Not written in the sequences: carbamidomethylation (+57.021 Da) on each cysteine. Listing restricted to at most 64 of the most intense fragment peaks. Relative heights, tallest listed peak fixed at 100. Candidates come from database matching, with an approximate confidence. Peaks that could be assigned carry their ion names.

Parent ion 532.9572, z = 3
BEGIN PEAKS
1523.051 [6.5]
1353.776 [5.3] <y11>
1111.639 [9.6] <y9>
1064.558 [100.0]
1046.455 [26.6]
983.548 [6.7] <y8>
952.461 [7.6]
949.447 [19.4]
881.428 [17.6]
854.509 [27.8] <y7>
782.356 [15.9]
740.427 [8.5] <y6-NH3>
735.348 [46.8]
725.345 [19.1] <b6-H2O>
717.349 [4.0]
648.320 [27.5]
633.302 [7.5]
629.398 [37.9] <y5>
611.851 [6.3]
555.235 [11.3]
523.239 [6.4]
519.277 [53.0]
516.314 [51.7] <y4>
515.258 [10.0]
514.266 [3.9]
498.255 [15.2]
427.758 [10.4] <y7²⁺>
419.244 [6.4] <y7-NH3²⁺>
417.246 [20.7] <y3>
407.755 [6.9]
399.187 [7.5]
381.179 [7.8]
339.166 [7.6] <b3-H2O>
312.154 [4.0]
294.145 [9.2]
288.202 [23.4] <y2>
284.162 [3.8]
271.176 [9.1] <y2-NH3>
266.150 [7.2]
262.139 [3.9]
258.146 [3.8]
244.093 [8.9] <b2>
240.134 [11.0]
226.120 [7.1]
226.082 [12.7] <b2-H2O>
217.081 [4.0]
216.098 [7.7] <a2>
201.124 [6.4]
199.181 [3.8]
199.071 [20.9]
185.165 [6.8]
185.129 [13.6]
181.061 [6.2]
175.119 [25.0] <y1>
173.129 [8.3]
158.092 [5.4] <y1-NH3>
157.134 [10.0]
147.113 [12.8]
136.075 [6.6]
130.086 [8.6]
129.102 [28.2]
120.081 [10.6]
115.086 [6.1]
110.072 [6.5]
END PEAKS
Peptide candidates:
- ENLEKEPQIVELR - 0.99
Modifications: none
Chemical formula: C69H117N19O24
Precursor mass error: -1.3 ppm
Cleavages seen: 9 of 12
Residues the ladder does not order: E1-N2, L3-E4, P7-Q8

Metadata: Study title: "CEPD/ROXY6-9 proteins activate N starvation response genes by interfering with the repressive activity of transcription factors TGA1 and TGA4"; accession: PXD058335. The specimen is from Arabidopsis thaliana. Conditions of this sample: strain: Col-0; material: root; treatment: biotin 150 µM, 1 h; extract: streptavidin pull-down of biotinylated proteins. The proteins underwent trypsin digestion. The instrument in this experiment was Q Exactive HF. The software merged each recognised isotope cluster into one peak at charge 1.